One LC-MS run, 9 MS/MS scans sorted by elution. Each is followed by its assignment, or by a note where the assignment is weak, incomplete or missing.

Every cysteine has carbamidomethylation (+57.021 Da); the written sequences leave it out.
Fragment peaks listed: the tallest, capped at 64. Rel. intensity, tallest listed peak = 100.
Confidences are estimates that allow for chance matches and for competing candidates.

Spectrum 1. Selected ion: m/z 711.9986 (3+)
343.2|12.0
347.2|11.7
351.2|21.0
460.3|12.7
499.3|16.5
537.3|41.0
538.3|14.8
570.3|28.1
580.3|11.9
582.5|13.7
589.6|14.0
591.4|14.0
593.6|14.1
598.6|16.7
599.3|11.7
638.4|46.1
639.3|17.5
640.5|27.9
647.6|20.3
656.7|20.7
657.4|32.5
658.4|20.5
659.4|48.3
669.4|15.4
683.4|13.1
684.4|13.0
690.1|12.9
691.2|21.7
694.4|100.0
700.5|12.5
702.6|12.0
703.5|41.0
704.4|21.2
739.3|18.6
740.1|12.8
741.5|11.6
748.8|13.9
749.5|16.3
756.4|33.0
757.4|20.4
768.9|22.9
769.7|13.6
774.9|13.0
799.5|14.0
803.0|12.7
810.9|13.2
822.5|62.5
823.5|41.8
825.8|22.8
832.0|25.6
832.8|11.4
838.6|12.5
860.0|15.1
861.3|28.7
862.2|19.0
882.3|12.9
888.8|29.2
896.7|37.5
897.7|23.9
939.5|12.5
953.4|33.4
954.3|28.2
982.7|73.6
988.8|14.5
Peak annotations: 351.2 (y3+); 537.3 (y5+); 638.4 (y6+); 822.5 (y8+); 953.4 (y9+); 591.4 (b11++); 748.8 (b14++); 799.5 (b15++); 538.3 (y5+ iso1); 639.3 (y6+ iso1); 823.5 (y8+ iso1)
First choice: EKN(deam)EGHGVEEAMIATGEFGK [40%]; alternatively something unlisted [60%]

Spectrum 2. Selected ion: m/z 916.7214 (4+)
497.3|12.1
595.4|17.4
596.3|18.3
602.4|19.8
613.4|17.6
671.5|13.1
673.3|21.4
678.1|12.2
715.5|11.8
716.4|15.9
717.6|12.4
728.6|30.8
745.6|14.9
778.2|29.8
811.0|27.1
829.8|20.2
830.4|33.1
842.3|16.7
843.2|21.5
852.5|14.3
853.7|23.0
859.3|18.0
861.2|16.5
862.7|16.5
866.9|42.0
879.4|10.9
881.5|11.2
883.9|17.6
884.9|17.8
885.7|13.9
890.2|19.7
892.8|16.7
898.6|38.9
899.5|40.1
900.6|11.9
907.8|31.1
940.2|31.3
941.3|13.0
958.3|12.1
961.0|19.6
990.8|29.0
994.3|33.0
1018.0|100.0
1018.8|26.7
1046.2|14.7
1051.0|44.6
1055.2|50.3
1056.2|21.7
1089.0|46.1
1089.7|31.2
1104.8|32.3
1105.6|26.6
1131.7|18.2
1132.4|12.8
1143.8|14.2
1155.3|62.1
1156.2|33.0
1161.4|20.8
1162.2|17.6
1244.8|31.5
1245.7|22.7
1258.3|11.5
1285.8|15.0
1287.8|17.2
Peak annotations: 861.2 (y15++); 940.2 (y17++); 990.8 (y18++); 1055.2 (y19++); 1104.8 (y20++); 1161.4 (y21++); 1258.3 (y23++); 961.0 (y26+++); 1089.0 (y30+++); 1155.3 (y32+++); 613.4 (b6+); 728.6 (b14++); 778.2 (b15++); 892.8 (b17++); 1051.0 (b21++); 497.3 (b5-NH3+); 595.4 (b6-H2O+); 596.3 (b6-NH3+)
First choice: SIAQNVAVLDHGHLVETGTTGEIFAQPQSETTRR selected as M+1 [90%]; alternatively SIAQNVAVLDHGHLVETGTTGEIFAQPQ(deam)SETTRR [5%]
Either deamidation, or the instrument picked a heavier isotope.
PTMs: none; Protein: ABC transporter ATP-binding protein (H641_06268, U1GDH0); Location: 213-246

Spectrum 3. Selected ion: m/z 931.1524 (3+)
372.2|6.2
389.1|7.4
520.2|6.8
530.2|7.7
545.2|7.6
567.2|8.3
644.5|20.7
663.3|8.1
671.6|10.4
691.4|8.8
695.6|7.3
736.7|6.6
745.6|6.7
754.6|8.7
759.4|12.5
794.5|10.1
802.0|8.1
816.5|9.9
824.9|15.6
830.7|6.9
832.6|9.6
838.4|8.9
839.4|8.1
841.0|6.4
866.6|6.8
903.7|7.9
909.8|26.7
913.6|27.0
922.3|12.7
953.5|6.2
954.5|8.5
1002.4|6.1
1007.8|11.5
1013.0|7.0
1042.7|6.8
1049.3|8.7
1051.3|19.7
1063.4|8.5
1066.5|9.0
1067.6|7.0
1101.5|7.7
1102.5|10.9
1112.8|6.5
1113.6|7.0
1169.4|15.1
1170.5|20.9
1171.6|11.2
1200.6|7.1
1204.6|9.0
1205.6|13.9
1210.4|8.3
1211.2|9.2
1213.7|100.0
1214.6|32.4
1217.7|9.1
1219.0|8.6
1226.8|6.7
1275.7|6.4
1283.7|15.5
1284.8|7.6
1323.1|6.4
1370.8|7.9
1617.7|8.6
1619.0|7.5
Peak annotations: 567.2 (y5+); 794.5 (y7+); 1042.7 (y9+); 1113.6 (y10+); 1170.5 (y11+); 1370.8 (y13+); 832.6 (y16++); 1210.4 (y23++); 372.2 (b3+); 1226.8 (b11+); 1112.8 (b21++); 953.5 (y18-H2O++); 802.0 (b15-H2O++); 754.6 (y14++ or b14++); 1283.7 (y12+ or b12+); 1171.6 (y11+ iso1)
First choice: KENPGQNVFLVGHSLGAM(ox)TVQSYGIK selected as M+1 [95%]
PTMs: oxidation on M18

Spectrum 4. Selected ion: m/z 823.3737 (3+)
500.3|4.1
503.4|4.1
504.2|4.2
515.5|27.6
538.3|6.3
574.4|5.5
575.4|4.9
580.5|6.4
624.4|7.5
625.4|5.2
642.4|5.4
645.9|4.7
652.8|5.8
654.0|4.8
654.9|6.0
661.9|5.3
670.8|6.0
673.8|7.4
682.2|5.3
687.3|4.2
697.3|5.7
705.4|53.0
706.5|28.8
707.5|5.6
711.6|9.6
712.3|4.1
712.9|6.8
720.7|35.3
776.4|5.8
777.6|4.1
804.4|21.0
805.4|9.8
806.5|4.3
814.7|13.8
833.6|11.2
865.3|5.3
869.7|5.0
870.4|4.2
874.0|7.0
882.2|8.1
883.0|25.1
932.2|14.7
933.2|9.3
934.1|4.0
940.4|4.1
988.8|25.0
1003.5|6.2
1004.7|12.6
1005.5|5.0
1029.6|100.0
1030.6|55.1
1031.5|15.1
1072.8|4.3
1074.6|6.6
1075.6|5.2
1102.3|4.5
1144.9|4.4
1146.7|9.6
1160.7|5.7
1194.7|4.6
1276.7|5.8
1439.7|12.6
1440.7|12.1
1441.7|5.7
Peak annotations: 705.4 (y6+); 804.4 (y7+); 1029.6 (y10+); 515.5 (y10++); 1160.7 (y11+); 538.3 (b5+); 654.9 (b11++); 1439.7 (b12+); 720.7 (b12++); 882.2 (b16++); 687.3 (y6-H2O+); 711.6 (b12-H2O++); 706.5 (y6+ iso1); 805.4 (y7+ iso1); 1030.6 (y10+ iso1); 1440.7 (b12+ iso1)
First choice: VHDSVYYCVANMPGAVPHTSTY [90%]
PTMs: only the fixed ones; Protein: Alanine dehydrogenase (H641_02918, U1F0M3); Location: 290-311; Peptide ends: one end was not made by the enzyme

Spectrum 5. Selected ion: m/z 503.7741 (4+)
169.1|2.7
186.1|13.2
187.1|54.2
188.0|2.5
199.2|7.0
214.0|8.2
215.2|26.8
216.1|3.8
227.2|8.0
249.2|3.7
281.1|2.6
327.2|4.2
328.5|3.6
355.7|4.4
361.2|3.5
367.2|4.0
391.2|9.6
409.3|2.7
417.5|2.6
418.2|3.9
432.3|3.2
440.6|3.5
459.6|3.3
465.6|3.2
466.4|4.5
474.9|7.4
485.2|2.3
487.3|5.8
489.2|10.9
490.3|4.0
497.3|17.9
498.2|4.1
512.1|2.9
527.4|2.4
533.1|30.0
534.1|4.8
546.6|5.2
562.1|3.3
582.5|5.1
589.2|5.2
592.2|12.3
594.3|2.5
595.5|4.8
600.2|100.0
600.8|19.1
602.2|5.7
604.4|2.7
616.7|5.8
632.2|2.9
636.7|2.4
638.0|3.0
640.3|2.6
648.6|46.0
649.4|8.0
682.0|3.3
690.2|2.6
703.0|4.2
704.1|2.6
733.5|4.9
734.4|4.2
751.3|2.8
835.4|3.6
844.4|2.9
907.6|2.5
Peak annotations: 733.5 (y7+); 533.1 (y10++); 600.2 (y17+++); 215.2 (b2+); 835.4 (b8+); 187.1 (a2+)
First choice: TIN(deam)SHPALLPSFPGIHGPR [75%]; alternatively something unlisted [25%]

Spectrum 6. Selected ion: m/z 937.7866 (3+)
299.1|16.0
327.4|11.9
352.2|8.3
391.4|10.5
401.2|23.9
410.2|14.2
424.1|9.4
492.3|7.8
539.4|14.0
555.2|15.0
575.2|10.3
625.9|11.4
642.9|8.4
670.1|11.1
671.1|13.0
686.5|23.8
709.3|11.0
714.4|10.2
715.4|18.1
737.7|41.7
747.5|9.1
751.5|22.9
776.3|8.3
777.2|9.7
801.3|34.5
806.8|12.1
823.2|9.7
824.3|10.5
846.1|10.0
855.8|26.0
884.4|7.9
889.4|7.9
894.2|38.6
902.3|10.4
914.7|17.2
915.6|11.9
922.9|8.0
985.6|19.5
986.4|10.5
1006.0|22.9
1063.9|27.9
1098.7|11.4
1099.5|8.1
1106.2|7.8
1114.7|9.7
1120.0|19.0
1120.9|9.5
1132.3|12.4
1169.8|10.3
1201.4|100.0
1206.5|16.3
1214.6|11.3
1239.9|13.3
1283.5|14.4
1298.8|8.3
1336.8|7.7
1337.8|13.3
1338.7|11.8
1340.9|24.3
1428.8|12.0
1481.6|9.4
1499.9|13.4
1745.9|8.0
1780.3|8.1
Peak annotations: 410.2 (y3+); 686.5 (y5+); 801.3 (y6+); 1206.5 (y19++); 401.2 (b3+); 714.4 (b6+); 492.3 (b12+++); 1006.0 (b16++); 1063.9 (b17++); 1120.0 (b18++); 747.5 (b18+++); 1201.4 (b19++); 1283.5 (b20++); 1340.9 (b21++); 894.2 (b21+++); 737.7 (y11++ or b12++); 1337.8 (b11+ or y10+)
First choice: REDLAELQQR(cit)PHPYEFDLYYDI [30%]; alternatively REDLAELQQ(deam)RPHPYEFDLYYDI [15%]; alternatively REDLAELQ(deam)QRPHPYEFDLYYDI [15%]; alternatively something unlisted [40%]
These differ only in where the modification sits.

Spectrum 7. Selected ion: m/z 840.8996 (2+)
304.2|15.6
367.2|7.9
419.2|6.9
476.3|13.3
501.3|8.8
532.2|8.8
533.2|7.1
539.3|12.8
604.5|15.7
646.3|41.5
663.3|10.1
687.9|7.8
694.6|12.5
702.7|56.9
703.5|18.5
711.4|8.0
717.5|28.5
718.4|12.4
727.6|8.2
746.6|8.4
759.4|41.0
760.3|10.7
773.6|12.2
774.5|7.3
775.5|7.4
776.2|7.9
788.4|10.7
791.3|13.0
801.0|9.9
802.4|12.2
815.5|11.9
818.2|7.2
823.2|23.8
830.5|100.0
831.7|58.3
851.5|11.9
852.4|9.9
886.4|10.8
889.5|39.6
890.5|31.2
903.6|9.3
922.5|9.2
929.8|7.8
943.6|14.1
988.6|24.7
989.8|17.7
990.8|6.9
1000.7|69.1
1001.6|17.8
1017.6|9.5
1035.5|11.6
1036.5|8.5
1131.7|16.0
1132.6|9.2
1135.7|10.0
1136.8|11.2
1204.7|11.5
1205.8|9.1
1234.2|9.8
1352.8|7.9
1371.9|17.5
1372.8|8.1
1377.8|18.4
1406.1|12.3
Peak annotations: 304.2 (y2+); 419.2 (y3+); 646.3 (y5+); 759.4 (y6+); 830.5 (y7+); 943.6 (y8+); 1000.7 (y9+); 1131.7 (y10+); 702.7 (y13++); 851.5 (b8+); 922.5 (b9+); 1035.5 (b10+); 1377.8 (b13+); 532.2 (b5-H2O+); 663.3 (b6-H2O+); 1017.6 (b10-H2O+); 760.3 (y6+ iso1); 831.7 (y7+ iso1); 1001.6 (y9+ iso1); 1036.5 (b10+ iso1)
First choice: FEN(deam)GTMGIALNLDER [95%]
PTMs: deamidation on N3; Protein: ATP synthase subunit alpha (atpA, U1GMK3); Location: 59-73

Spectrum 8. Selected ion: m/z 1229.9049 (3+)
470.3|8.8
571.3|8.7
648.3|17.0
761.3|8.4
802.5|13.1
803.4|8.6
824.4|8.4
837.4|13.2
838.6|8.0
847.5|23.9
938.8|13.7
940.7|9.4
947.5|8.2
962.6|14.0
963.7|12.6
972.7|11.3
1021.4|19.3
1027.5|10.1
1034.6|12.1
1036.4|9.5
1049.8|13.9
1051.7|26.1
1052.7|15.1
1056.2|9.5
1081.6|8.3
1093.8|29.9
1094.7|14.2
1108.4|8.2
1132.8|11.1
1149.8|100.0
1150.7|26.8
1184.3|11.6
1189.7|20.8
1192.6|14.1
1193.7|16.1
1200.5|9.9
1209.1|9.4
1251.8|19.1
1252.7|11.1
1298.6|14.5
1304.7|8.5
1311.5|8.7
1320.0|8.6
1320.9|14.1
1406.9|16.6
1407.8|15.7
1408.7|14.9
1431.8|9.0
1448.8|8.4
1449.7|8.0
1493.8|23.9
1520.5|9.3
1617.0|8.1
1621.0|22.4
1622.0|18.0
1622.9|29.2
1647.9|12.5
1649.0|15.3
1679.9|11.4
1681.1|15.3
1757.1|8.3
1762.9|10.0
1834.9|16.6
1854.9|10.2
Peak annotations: 470.3 (y4+); 571.3 (y5+); 847.5 (y7+); 962.6 (y8+); 1093.8 (y9+); 1192.6 (y10+); 1320.9 (y11+); 1448.8 (y12+); 1647.9 (y14+); 1762.9 (y15+); 761.3 (y21+++); 837.4 (y23+++); 1320.0 (y24++); 1049.8 (b10+); 1406.9 (b13+); 1493.8 (b14+); 1056.2 (b21++); 1184.3 (b23++); 1431.8 (y12-NH3+); 1094.7 (y9+ iso1); 1407.8 (b13+ iso1); 1449.7 (y12+ iso1); 1649.0 (y14+ iso1)
First choice: GMHTHSGLLDELDSGATMADAQQQVMDYITSHVK selected as M+1 [90%]
PTMs: none

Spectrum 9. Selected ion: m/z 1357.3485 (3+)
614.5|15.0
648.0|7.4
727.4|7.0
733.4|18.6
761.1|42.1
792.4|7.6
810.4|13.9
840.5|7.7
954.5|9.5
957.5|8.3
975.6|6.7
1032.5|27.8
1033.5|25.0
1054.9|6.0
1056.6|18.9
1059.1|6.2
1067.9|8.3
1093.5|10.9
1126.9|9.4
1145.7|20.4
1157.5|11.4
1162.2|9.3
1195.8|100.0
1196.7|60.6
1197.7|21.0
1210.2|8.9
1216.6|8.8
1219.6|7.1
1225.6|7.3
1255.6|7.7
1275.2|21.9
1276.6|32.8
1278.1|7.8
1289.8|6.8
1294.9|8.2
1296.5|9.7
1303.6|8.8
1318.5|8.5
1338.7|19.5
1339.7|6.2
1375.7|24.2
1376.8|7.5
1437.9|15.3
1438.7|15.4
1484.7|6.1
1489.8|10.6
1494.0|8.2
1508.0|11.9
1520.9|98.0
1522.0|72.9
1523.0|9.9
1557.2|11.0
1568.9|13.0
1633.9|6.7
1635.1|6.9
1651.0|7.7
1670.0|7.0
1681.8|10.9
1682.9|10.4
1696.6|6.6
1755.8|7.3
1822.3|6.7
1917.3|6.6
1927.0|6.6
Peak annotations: 614.5 (y6+); 727.4 (y7+); 840.5 (y8+); 1195.8 (y12+); 1294.9 (y13+); 648.0 (y13++); 1520.9 (y15+); 761.1 (y15++); 1633.9 (y16+); 1557.2 (y30++); 810.4 (b8+); 957.5 (b9+); 1056.6 (b10+); 1216.6 (b11+); 1162.2 (b22++); 1437.9 (b27++); 1484.7 (b14-H2O+); 1289.8 (a12+); 1275.2 (b24++ or y25-H2O++); 1196.7 (y12+ iso1); 1522.0 (y15+ iso1); 1635.1 (y16+ iso1)
First choice: GVVPDENVFVCTGQAYADVVSDILPEVPGSNILGEPVGR selected as M+1 [85%]; alternatively something unlisted [15%]
PTMs: only the fixed ones; Protein: Mannose-1-phosphate guanylyltransferase (H641_06955, U1EWD7); Location: 46-84

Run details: Organism: Cutibacterium granulosum DSM 20700. Protein digestion was performed with trypsin. Which instrument and fragmentation? Orbitrap Fusion Lumos and CID. Fragment masses are of low resolution, good to about 0.5 m/z.